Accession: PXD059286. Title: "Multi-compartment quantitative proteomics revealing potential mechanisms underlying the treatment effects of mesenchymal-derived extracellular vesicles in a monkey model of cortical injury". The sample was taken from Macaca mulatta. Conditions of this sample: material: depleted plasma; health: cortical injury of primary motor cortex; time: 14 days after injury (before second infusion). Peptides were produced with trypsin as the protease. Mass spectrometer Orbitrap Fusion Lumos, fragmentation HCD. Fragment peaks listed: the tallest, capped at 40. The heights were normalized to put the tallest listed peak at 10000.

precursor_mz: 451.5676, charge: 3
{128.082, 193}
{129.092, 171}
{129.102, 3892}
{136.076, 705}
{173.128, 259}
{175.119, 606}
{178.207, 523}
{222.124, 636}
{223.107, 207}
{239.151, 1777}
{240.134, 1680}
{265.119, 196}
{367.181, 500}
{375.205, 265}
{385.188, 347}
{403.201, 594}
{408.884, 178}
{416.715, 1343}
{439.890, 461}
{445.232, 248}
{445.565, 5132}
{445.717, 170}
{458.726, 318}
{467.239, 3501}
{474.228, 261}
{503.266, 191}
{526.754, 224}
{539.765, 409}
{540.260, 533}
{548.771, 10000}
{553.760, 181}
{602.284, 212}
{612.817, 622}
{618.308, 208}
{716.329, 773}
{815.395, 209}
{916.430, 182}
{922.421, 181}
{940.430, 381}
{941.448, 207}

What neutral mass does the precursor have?
Result 1351.681 Da; calc: (m/z − 1.00728) × 3.

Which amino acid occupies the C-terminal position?
That is arginine (R).

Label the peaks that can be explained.
175.119: y1; 367.181: y5²⁺; 416.715: y6²⁺; 467.239: y7²⁺; 548.771: y8²⁺; 612.817: y9²⁺; 408.884: y9³⁺; 474.228: y3-NH3; 602.284: y4-NH3; 716.329: y5-NH3; 815.395: y6-NH3; 458.726: y7-NH3²⁺; 539.765: y8-H2O²⁺; 540.260: y8-NH3²⁺; 239.151: b2-H2O; 240.134: b2-NH3; 403.201: b3-NH3; 503.266: b4-H2O; 445.565: p-H2O³⁺; 265.119: internal-YT; 136.076: imm. Y

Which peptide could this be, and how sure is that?
QKYTVNQC(+57.02)RR [99%]